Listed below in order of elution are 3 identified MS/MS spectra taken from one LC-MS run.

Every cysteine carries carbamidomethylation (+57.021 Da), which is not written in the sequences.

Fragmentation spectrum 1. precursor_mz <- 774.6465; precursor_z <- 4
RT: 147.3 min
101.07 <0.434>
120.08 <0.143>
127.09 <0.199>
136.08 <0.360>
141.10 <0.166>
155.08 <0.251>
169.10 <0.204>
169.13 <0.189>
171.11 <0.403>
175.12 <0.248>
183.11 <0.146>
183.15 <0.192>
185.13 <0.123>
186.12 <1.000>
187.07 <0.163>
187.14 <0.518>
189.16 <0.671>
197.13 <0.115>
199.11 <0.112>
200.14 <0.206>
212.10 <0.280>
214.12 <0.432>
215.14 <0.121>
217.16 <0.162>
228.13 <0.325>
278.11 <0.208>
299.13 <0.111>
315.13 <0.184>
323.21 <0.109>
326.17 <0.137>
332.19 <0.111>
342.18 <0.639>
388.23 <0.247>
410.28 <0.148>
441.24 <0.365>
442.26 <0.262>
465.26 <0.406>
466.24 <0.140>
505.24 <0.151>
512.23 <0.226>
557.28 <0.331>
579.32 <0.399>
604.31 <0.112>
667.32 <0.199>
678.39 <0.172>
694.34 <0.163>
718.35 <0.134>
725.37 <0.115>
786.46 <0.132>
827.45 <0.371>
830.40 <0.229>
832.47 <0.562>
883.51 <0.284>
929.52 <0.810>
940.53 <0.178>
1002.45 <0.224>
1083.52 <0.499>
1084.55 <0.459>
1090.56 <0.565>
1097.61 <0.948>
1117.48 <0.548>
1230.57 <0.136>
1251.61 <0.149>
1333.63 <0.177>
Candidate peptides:
  NVQVYNPTPNSLDVRWDPAPGPVLQYR | confident, 99%
Labelled peaks: 101.07 (imm Q); 127.09 (internal-PG-CO); 136.08 (imm Y); 141.10 (internal-PA-CO); 155.08 (internal-PG); 169.10 (internal-PA); 169.13 (internal-PV-CO); 171.11 (internal-PT-CO); 175.12 (y1); 186.12 (a2); 197.13 (internal-PV); 199.11 (internal-PT); 200.14 (internal-VQ-CO); 212.10 (internal-NP); 214.12 (b2); 228.13 (internal-VQ); 278.11 (internal-YN); 299.13 (internal-PNS); 342.18 (b3); 388.23 (y6^2); 441.24 (b4); 442.26 (internal-VRW); 465.26 (y8^2); 466.24 (y3); 557.28 (internal-DVRW); 579.32 (y4); 604.31 (b5); 678.39 (y5); 718.35 (b6); 827.45 (y14^2); 832.47 (y7); 929.52 (y8); 1090.56 (y19^2); 1097.61 (y10)

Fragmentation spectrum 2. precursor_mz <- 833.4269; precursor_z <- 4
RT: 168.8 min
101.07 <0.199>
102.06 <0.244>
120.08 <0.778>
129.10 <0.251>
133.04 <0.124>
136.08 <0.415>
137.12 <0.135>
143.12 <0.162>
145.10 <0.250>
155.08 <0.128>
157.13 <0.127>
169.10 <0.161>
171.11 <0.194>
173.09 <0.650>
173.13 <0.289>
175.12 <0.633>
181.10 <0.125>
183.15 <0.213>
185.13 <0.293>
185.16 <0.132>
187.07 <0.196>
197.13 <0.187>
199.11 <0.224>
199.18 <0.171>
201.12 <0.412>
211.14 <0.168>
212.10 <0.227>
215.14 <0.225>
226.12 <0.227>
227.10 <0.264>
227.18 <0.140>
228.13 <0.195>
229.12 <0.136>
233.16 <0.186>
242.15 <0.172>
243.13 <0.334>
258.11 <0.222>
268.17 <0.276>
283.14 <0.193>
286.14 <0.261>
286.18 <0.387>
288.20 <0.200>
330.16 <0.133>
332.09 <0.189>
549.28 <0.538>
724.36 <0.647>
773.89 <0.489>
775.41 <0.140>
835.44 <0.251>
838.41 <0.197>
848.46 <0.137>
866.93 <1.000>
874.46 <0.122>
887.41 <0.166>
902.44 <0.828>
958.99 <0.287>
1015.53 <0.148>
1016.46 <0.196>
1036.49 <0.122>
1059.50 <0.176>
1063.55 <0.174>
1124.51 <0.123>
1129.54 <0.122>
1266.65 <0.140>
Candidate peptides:
  TALPTSGSSAGELELLAGEVPARSPGAFDMSGVR | probable, 90%
Labelled peaks: 102.06 (imm E); 120.08 (imm F); 145.10 (a2); 155.08 (b2-H2O); 157.13 (internal-AL-CO); 169.10 (internal-PA); 171.11 (internal-PT-CO); 173.09 (b2); 175.12 (y1); 181.10 (internal-PT-H2O); 183.15 (internal-LP-CO); 185.13 (internal-AL); 187.07 (internal-GE); 197.13 (internal-VP); 199.11 (internal-PT); 199.18 (internal-LL-CO); 201.12 (internal-EV-CO); 211.14 (internal-LP); 215.14 (internal-EL-CO); 226.12 (internal-PGA); 227.18 (internal-LL); 229.12 (internal-EV); 242.15 (internal-LAG); 243.13 (internal-EL); 258.11 (internal-AGE); 268.17 (b3-H2O); 286.14 (internal-PTS); 286.18 (b3); 549.28 (y5); 724.36 (y14^2); 773.89 (y15^2); 838.41 (y16^2); 866.93 (y17^2); 902.44 (y18^2); 958.99 (y19^2); 1015.53 (y20^2); 1036.49 (y10); 1059.50 (b12)

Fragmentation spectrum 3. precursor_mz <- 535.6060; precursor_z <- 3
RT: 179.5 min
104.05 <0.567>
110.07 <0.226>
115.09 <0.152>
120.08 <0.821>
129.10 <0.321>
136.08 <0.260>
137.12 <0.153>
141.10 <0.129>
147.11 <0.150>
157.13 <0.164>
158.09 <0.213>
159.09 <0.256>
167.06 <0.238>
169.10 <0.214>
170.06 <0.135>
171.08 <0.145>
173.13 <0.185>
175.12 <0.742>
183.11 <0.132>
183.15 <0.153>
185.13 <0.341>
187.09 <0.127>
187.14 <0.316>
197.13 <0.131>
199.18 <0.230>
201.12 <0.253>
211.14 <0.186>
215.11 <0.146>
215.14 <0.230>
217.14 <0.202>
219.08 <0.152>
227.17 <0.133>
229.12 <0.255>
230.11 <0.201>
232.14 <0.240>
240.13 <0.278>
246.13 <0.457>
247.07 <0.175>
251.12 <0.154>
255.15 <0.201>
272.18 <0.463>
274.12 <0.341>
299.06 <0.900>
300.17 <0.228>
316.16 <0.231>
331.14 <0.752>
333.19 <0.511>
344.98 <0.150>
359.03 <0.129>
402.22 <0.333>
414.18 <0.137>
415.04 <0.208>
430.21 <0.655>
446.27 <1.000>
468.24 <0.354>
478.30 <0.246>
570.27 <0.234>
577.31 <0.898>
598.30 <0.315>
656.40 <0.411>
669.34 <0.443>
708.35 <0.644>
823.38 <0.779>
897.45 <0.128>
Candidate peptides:
  (carb)-MVGVPAALDMMLTGR | confident, 99%
Labelled peaks: 104.05 (imm M); 141.10 (internal-PA-CO); 157.13 (internal-AL-CO); 158.09 (y1-NH3); 169.10 (internal-PA); 175.12 (y1); 185.13 (internal-AL); 187.14 (internal-LT-CO); 197.13 (internal-VP); 201.12 (internal-LD-CO); 215.11 (y2-NH3); 215.14 (internal-LT); 219.08 (internal-DM-CO); 229.12 (internal-LD); 232.14 (y2); 240.13 (internal-PAA); 246.13 (a2); 247.07 (internal-DM); 274.12 (b2); 316.16 (y3-NH3); 331.14 (b3); 333.19 (y3); 402.22 (a4); 430.21 (b4); 446.27 (y4); 468.24 (internal-PAALD); 577.31 (y5); 598.30 (b6); 669.34 (b7); 708.35 (y6); 823.38 (y7); 897.45 (b9)

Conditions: The origin of the sample is Homo sapiens. Recorded for this sample: material: breast tumour tissue (FFPE) spiked with super-SILAC mix. Proteins were proteolysed with trypsin. Precursors were fragmented using HCD.